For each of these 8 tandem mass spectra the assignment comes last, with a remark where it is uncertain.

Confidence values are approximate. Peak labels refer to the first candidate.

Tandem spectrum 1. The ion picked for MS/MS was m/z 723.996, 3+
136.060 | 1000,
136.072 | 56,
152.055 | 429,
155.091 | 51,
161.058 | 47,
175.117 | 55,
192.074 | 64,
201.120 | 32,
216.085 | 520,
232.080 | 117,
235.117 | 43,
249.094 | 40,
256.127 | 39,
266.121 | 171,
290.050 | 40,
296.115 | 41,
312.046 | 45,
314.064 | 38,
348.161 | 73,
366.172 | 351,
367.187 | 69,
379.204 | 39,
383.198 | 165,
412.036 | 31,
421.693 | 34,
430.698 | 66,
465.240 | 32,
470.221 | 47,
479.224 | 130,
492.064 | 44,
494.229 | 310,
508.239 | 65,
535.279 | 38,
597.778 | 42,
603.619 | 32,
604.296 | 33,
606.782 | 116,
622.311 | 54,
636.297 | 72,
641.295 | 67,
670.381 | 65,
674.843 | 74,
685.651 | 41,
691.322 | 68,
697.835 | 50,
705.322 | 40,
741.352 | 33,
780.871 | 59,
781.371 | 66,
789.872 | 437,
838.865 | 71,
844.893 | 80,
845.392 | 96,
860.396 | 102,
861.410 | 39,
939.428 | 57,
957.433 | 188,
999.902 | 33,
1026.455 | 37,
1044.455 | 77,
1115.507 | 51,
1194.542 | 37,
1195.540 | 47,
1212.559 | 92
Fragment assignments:
m/z 175.117: y_1 +R
m/z 636.297: y_5
m/z 860.396: y_7 +HS
m/z 430.698: y_7++
m/z 957.433: y_8 +P
m/z 479.224: y_8++
m/z 1115.507: y_10 +AS
m/z 1212.559: y_11 +P
m/z 606.782: y_11++
m/z 838.865: y_15++
m/z 685.651: y_18+++ +LHQ
m/z 366.172: b_3 +DLH
m/z 494.229: b_4 +Q
m/z 705.322: y_6-H2O
m/z 421.693: y_7-H2O++
m/z 939.428: y_8-H2O
m/z 470.221: y_8-H2O++
m/z 1026.455: y_9-H2O
m/z 1194.542: y_11-H2O
m/z 597.778: y_11-H2O++
m/z 641.295: y_12-H3PO4++
m/z 697.835: y_13-H3PO4++
m/z 741.352: y_14-H3PO4++
m/z 789.872: y_15-H3PO4++
m/z 348.161: b_3-H2O
m/z 201.120: a_2
m/z 691.322: prec-H3PO4+++
m/z 235.117: int. PH
m/z 256.127: int. PAS
m/z 266.121: int. HQ
m/z 379.204: int. LHQ
m/z 861.410: y_7 M+1
m/z 1195.540: y_11-H2O M+1
Top candidate: DLHQPSLS(+79.97)PASPHSQGFER
Assignment confidence: 95%
Lower-ranked matches: none in contention

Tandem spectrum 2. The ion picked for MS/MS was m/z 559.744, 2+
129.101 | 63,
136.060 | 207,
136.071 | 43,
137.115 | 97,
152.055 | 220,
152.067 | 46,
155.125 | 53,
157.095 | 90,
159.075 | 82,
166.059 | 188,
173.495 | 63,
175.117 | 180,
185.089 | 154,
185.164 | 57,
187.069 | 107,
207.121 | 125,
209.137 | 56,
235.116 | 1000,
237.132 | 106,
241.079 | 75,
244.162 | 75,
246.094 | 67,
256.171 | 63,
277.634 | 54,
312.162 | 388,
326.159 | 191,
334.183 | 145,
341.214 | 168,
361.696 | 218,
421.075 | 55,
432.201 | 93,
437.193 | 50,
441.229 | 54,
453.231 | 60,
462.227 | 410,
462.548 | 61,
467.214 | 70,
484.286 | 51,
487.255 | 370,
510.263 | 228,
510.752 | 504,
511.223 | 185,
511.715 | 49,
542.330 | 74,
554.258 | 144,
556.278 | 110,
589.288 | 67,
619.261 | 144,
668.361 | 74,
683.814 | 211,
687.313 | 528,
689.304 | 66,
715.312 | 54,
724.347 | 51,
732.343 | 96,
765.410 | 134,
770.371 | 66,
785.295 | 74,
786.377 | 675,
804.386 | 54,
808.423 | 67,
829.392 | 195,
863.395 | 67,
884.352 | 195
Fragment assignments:
m/z 175.117: y_1 +R
m/z 487.255: y_4 +PTN
m/z 785.295: y_6 +MS(+79.97)
m/z 884.352: y_7 +V
m/z 235.116: b_2 +PH
m/z 334.183: b_3 +V
m/z 556.278: y_5-H3PO4
m/z 687.313: y_6-H3PO4
m/z 786.377: y_7-H3PO4
m/z 462.227: y_8-H3PO4++
m/z 732.343: b_7-H3PO4
m/z 207.121: a_2
m/z 510.752: prec-H3PO4++
m/z 209.137: int. HV-CO
m/z 237.132: int. HV
Top candidate: PHVMS(+79.97)PTNR
Assignment confidence: 99%
Lower-ranked matches: none in contention

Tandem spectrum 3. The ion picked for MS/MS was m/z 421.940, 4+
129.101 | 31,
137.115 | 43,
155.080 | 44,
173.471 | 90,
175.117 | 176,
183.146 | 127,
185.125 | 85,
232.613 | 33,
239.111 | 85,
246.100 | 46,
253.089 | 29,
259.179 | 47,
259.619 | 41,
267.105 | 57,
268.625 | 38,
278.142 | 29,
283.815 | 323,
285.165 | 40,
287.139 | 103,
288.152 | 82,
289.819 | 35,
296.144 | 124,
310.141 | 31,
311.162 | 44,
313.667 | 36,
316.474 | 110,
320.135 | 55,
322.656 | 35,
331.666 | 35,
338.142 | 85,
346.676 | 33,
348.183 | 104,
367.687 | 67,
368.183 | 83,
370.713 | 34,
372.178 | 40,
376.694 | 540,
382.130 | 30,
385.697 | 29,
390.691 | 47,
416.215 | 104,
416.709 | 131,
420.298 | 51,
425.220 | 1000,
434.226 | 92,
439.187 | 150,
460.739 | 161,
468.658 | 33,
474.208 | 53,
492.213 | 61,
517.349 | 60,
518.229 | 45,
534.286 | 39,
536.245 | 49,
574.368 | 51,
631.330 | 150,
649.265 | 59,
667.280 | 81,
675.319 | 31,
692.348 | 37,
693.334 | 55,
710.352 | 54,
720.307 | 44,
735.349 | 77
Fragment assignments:
m/z 175.117: y_1 +R
m/z 285.165: y_4++ +THR
m/z 474.208: y_8++
m/z 316.474: y_8+++
m/z 338.142: b_3 +AEH
m/z 439.187: b_4 +T
m/z 536.245: b_5 +P
m/z 268.625: b_5++
m/z 667.280: b_6 +M
m/z 348.183: y_6-H3PO4++
m/z 376.694: y_7-H3PO4++
m/z 425.220: y_8-H3PO4++
m/z 460.739: y_9-H3PO4++
m/z 320.135: b_3-H2O
m/z 518.229: b_5-H2O
m/z 259.619: b_5-H2O++
m/z 649.265: b_6-H2O
m/z 720.307: b_7-H2O
m/z 310.141: a_3
m/z 155.080: int. PG
m/z 239.111: int. HT
m/z 267.105: int. EH
Top candidate: AEHTPMAPGGS(+79.97)THRR
Assignment confidence: 95%
Lower-ranked matches: AEHTPMAPGGST(+79.97)HRR [5%]
These differ only in where the modification sits.

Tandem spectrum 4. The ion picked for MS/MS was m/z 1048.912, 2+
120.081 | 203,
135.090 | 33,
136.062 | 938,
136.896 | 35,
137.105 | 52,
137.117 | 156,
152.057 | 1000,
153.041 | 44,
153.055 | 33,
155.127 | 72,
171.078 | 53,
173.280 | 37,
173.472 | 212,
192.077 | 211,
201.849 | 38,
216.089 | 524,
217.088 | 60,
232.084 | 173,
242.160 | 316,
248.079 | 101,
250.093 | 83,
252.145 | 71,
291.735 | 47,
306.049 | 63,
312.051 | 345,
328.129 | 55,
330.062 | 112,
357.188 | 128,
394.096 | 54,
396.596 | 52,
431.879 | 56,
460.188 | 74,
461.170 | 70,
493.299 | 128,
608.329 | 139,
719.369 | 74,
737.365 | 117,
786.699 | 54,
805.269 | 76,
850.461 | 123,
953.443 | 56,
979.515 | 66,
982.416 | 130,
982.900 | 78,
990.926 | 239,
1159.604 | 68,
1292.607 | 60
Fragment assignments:
m/z 155.127: y_1 +K(+8.01)
m/z 242.160: y_2 +S
m/z 357.188: y_3 +D
m/z 493.299: y_4 +K(+8.01)
m/z 608.329: y_5 +D
m/z 737.365: y_6 +E
m/z 850.461: y_7 +L
m/z 979.515: y_8 +E
m/z 137.117: y_1-H2O
m/z 719.369: y_6-H2O
m/z 1292.607: y_11-H3PO4
m/z 460.188: b_4-H2O
m/z 461.170: b_4-NH3
m/z 805.269: b_7-NH3
m/z 120.081: imm(F)
Top candidate: QSFDDNDS(+79.97)EELEDK(+8.01)DSK(+8.01)
Assignment confidence: 99%
Lower-ranked matches: none in contention

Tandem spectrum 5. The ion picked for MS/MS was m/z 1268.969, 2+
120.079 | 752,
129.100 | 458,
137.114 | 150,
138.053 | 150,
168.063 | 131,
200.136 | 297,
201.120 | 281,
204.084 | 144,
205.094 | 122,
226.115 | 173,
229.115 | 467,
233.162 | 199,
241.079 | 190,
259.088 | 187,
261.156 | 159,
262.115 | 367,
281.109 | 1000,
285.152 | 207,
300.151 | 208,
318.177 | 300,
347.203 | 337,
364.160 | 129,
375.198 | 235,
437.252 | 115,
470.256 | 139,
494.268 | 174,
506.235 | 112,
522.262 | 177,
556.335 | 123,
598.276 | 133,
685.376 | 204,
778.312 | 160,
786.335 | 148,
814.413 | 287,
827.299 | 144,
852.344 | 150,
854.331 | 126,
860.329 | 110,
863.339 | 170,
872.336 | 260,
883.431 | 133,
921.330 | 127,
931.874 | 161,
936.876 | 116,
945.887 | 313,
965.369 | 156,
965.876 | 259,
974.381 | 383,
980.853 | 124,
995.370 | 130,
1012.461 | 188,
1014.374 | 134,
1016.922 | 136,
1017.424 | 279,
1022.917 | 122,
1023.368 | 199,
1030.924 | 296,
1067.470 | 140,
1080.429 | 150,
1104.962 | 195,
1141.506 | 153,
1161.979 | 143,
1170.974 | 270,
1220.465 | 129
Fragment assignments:
m/z 281.109: y_2 +FD
m/z 598.276: y_5 +FGL
m/z 786.335: y_7 +MG
m/z 229.115: b_2 +VE
m/z 300.151: b_3 +A
m/z 556.335: b_5 +KK
m/z 685.376: b_6 +E
m/z 814.413: b_7 +E
m/z 883.431: b_8-H3PO4
m/z 1141.506: b_10-H3PO4
m/z 827.299: b_14-H3PO4++
m/z 921.330: b_16-H3PO4++
m/z 1023.368: b_18-H3PO4++
m/z 201.120: a_2
m/z 262.115: int. GFG
m/z 318.177: int. FGL
m/z 375.198: int. GFGL
m/z 120.079: imm(F)
Top candidate: VEAKKEES(+79.97)EES(+79.97)DDDMGFGLFD
Assignment confidence: 99%
Lower-ranked matches: none in contention

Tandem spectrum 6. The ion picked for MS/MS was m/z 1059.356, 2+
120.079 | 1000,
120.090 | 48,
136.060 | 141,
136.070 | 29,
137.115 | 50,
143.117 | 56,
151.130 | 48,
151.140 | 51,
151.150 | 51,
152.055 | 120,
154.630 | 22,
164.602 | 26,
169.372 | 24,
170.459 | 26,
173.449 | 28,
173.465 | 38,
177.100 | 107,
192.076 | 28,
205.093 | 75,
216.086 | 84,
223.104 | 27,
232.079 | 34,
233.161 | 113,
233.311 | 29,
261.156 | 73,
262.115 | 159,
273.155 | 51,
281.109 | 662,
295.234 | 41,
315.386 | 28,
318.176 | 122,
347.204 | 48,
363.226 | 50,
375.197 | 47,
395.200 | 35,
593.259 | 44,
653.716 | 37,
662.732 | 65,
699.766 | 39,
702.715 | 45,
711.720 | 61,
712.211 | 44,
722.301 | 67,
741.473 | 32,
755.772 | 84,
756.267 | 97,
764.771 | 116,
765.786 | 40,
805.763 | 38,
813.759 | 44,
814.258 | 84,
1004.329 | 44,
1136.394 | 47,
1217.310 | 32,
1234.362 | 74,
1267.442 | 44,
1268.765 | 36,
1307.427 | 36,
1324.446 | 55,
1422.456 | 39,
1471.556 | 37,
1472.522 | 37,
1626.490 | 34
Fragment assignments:
m/z 281.109: y_2 +FD
m/z 395.200: b_3 +K(+8.01)EE
m/z 1217.310: b_9
m/z 593.259: b_5-H3PO4
m/z 722.301: b_6-H3PO4
m/z 1004.329: b_8-H3PO4
m/z 1234.362: b_10-H3PO4
m/z 1422.456: b_12-H3PO4
m/z 711.720: b_12-H3PO4++
m/z 1626.490: b_14-H3PO4
m/z 813.759: b_14-H3PO4++
m/z 177.100: int. GF-CO
m/z 205.093: int. GF
m/z 233.161: int. LF-CO
m/z 261.156: int. LF
m/z 262.115: int. GFG
m/z 318.176: int. FGL
m/z 375.197: int. GFGL
m/z 120.079: imm(F)
m/z 712.211: b_12-H3PO4++ M+1
m/z 814.258: b_14-H3PO4++ M+1
Top candidate: K(+8.01)EES(+79.97)EES(+79.97)DDDMGFGLFD
Assignment confidence: 99%
Lower-ranked matches: none in contention

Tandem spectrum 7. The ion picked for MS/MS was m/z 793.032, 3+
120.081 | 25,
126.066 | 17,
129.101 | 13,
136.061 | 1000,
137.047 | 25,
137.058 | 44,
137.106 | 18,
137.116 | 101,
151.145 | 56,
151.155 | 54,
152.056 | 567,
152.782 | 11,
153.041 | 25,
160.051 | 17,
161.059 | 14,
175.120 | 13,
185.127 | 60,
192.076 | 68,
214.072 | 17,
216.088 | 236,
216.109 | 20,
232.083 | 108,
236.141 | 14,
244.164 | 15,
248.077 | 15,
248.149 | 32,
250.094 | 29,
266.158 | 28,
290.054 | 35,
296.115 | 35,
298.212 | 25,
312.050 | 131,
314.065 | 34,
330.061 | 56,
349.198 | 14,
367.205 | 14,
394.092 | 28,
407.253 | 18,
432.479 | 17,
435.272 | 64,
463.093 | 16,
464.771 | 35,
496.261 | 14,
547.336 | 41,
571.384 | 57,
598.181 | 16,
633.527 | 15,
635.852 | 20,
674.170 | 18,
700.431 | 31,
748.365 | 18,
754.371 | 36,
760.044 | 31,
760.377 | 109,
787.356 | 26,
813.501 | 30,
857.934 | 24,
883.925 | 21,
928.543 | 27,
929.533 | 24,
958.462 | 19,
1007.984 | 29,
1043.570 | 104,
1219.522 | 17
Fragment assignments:
m/z 185.127: y_1 +R(+10.01)
m/z 298.212: y_2 +L
m/z 435.272: y_3 +H
m/z 571.384: y_4 +K(+8.01)
m/z 700.431: y_5 +E
m/z 813.501: y_6 +L
m/z 407.253: y_6++
m/z 928.543: y_7 +D
m/z 464.771: y_7++
m/z 1043.570: y_8 +D
m/z 635.852: y_10++ +NL
m/z 857.934: y_14++
m/z 266.158: b_2 +K(+8.01)E
m/z 367.205: b_3 +T
m/z 496.261: b_4 +E
m/z 248.149: b_2-H2O
m/z 349.198: b_3-H2O
m/z 760.377: prec-H3PO4+++
m/z 787.356: prec-NH3+++
m/z 929.533: y_7 M+1
Top candidate: K(+8.01)ETES(+79.97)EAEDNLDDLEK(+8.01)HLR(+10.01)
Assignment confidence: 95%
Lower-ranked matches: none in contention

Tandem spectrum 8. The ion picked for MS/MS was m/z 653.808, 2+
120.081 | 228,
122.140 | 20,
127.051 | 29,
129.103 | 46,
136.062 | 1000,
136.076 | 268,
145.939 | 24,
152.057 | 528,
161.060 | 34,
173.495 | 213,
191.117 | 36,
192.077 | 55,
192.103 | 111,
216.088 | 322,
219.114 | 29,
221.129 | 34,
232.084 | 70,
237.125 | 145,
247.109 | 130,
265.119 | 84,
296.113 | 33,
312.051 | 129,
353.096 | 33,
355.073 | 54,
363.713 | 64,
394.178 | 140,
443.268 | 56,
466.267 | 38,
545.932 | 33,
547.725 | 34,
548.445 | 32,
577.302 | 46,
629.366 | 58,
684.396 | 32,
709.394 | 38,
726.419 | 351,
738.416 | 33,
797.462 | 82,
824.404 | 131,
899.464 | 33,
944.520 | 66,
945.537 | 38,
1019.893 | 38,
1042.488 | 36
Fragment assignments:
m/z 824.404: y_7
m/z 1042.488: y_9 +FA
m/z 265.119: b_2 +YT
m/z 129.103: y_1-H2O
m/z 443.268: y_4-H3PO4
m/z 629.366: y_6-H3PO4
m/z 726.419: y_7-H3PO4
m/z 363.713: y_7-H3PO4++
m/z 797.462: y_8-H3PO4
m/z 944.520: y_9-H3PO4
m/z 247.109: b_2-H2O
m/z 394.178: b_3-H2O
m/z 237.125: a_2
m/z 120.081: imm(F)
m/z 136.076: imm(Y)
m/z 945.537: y_9-H3PO4 M+1
Top candidate: YTFAPSVS(+79.97)LNK
Assignment confidence: 80%
Lower-ranked matches: YTFAPS(+79.97)VSLNK [15%]
These differ only in where the modification sits.

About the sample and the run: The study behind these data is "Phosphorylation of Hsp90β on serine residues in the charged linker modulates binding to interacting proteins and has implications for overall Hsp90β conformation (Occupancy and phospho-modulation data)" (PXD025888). The sample is from Homo sapiens. The instrument in this experiment was Orbitrap Fusion.